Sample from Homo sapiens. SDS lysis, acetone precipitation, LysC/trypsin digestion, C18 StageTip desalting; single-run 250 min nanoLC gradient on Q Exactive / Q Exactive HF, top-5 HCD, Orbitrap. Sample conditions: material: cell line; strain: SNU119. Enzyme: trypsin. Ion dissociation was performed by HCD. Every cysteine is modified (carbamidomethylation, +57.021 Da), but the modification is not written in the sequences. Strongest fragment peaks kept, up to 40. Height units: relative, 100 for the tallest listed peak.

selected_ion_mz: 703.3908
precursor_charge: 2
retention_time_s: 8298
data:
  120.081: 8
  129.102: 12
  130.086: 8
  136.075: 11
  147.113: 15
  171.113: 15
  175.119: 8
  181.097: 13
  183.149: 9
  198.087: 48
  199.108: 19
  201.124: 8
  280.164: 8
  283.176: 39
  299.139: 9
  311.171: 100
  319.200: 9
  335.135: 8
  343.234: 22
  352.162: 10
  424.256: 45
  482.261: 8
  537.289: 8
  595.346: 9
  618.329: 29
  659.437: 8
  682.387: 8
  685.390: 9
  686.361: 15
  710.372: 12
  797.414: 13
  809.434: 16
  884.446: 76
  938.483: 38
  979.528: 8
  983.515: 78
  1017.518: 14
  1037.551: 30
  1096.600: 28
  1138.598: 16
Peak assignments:
147.113  y1 +K
343.234  y3 +PV
797.414  y7
884.446  y8 +S
983.515  y9 +V
1096.600  y10 +L
129.102  y1-H2O
130.086  y1-NH3
First choice: (ac)-GPLLVSTESHPVK
How sure: 99%
Modifications: acetylation on the N-terminus
Explained intensity: 30%
Protein: Ribosomal RNA-processing protein 7 homolog A (RRP7A, Q9Y3A4)
Location: 137-149
Protein's organism: Homo sapiens
Observed mass: 1404.767 Da